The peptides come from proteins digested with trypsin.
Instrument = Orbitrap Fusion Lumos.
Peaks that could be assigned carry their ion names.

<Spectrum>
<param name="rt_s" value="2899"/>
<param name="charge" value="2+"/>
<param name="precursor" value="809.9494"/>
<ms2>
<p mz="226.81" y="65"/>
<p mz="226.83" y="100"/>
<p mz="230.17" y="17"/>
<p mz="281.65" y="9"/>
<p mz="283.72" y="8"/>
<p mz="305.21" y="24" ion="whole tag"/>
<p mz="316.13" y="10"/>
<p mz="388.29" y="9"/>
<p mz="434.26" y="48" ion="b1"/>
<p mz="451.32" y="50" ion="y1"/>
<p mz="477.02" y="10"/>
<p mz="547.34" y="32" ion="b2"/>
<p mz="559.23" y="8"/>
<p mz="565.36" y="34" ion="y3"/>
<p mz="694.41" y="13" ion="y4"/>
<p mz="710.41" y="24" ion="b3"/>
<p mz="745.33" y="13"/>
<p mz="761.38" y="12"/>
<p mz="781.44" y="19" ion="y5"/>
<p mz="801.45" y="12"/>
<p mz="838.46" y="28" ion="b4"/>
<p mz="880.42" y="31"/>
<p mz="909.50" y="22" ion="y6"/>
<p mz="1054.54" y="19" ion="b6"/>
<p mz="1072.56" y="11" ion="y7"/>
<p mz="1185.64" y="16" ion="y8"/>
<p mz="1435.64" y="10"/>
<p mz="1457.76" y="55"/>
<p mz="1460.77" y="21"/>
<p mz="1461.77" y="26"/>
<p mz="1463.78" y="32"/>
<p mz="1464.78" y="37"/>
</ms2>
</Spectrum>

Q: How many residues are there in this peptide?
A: The peptide is 9 residues long.

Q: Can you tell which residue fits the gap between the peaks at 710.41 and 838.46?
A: A residue mass of 128.06, that of glutamine (Q), matches the observed gap of 128.05.

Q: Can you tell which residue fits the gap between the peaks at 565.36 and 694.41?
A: gap=129.05; residue=glutamate (E); residue mass=129.04

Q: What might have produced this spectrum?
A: [+304.2071]-ELYQSEGGK[+304.2071]
Posterior probability: 99%

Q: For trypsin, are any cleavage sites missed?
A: There are none.

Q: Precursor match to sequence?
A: The theoretical value, m/z 809.9502, yields a relative error of -1.0 ppm.